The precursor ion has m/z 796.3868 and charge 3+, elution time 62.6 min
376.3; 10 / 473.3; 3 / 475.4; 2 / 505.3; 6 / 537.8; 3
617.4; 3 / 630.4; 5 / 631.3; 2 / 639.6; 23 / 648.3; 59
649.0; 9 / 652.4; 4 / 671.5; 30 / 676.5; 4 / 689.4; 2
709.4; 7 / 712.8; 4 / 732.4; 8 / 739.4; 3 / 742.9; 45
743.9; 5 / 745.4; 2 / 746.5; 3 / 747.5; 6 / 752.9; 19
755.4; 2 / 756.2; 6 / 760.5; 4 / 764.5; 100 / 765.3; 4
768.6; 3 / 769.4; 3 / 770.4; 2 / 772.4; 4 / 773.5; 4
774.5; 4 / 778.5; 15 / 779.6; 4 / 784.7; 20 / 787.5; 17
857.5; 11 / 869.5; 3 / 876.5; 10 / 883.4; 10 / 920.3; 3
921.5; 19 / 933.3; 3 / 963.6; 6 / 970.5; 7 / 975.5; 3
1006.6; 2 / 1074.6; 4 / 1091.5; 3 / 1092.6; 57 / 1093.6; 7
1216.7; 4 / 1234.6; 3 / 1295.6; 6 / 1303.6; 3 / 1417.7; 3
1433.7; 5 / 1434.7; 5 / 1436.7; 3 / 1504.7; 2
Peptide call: (tmt)-IAFDAESEPNNSSGSM(ox)EK(tmt)
ID confidence: firm, 99%
Precursor mass error: +0.9 ppm; Share of listed intensity explained: 46%; Organism: Homo sapiens; Observed mass: 2386.139 Da; Residues whose order the peaks leave open: I1-D4, P9-N10, S13-G14
Annotated peaks: y(1) (376.3), y(2) (505.3), y(3) (652.4), y(4) (739.4), y(6) (883.4), y(7) (970.5), y(10) (1295.6), y(10) 2+ (648.3), b(4) (676.5), b(5) (747.5), b(6) (876.5), b(7) (963.6), b(8) (1092.6), b(10) (1303.6), b(11) (1417.7), b(11) 2+ (709.4), b(12) (1504.7), b(12) 2+ (752.9), b(17) 2+ (1006.6), y(5)-H2O (778.5), b(8)-H2O (1074.6), b(13)-H2O 2+ (787.5), y(10)-H2O 2+ or y(10)-NH3 2+ (639.6), y(5)-H2O isotope (779.6), b(8) isotope (1093.6)

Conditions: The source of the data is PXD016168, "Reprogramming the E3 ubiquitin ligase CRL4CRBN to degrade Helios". Source species: Homo sapiens. Experimental condition: run type: fraction series; strain: Jurkat; material: cells; health: T-cell acute lymphoblastic leukemia cell line; time: 4 hours; tmt channels: vehicle (DMSO) x3, ALV1 1 µM, ALV2 1 µM; fraction: 3. Cleavage enzyme: trypsin. The spectra come from Orbitrap Fusion Lumos, and fragmentation was by CID. Fragment masses are of low resolution, good to about 0.5 m/z.